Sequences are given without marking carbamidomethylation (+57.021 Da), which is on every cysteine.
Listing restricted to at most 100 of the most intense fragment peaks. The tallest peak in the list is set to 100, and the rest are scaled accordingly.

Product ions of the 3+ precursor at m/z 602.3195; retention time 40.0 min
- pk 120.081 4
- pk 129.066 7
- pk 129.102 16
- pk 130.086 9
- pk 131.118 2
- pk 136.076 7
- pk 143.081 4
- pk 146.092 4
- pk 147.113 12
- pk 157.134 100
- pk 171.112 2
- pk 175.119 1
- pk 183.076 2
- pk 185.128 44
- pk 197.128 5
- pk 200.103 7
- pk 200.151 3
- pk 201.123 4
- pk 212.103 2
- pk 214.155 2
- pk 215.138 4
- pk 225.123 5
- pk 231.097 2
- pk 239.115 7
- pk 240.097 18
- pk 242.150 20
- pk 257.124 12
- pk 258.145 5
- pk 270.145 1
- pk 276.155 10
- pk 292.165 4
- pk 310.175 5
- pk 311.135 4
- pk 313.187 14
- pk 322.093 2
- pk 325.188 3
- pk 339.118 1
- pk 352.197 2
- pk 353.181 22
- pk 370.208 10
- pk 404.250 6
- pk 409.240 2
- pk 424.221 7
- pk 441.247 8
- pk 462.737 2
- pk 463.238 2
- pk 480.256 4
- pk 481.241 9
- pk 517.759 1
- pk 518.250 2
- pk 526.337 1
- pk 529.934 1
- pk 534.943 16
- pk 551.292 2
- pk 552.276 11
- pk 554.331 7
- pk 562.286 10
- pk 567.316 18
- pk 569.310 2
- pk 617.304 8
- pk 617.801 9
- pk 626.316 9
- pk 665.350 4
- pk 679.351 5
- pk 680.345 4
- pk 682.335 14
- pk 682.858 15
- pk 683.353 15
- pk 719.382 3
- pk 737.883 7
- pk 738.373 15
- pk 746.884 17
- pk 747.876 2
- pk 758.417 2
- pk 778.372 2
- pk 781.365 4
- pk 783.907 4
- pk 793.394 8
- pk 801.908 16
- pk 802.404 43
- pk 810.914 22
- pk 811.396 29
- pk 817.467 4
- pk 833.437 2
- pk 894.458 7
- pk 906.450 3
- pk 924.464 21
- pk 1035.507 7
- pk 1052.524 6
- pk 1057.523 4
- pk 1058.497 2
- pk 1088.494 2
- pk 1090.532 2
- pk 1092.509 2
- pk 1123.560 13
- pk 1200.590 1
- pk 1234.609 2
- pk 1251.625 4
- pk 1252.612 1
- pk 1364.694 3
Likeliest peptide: ALQQLQAQLEDYKEK [secure]
PTMs: none; Formula: C79H129N21O27; Precursor error: -0.0 ppm; Source protein: Cingulin (CGN, Q9P2M7); Residues: 868-882; Protein's organism: Homo sapiens; Observed mass: 1803.937 Da; Order not shown by the fragments: A1-L2, L9-E10
Peak annotations: 129.102 = y1-18 | 130.086 = y1-17 | 136.076 = Y immonium | 147.113 = y1 | 157.134 = a2 | 185.128 = b2 | 200.103 = internal QA | 214.155 = internal LQ-28 | 242.150 = internal LQ | 257.124 = internal QQ | 258.145 = y2-18 | 276.155 = y2 | 292.165 = internal YK | 313.187 = b3 | 370.208 = internal LQQ | 404.250 = y3 | 424.221 = b4-17 | 441.247 = b4 | 462.737 = y7^2+ | 463.238 = y7^2+ isotope | 517.759 = y8-18^2+ | 518.250 = y8-17^2+ | 526.337 = a5 | 554.331 = b5 | 562.286 = y9^2+ | 567.316 = y4 | 617.304 = y10-18^2+ | 617.801 = y10-17^2+ | 626.316 = y10^2+ | 682.335 = y5 | 682.858 = y11^2+ | 683.353 = y11^2+ isotope | 737.883 = y12-18^2+ | 738.373 = y12-17^2+ | 746.884 = y12^2+ | 801.908 = y13-18^2+ | 802.404 = y13-17^2+ | 810.914 = y13^2+ | 906.450 = y7-18 | 924.464 = y7 | 1035.507 = y8-17 | 1052.524 = y8 | 1123.560 = y9 | 1234.609 = y10-17 | 1251.625 = y10 | 1364.694 = y11

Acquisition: Species of origin: Homo sapiens. Fragmentation was done with HCD.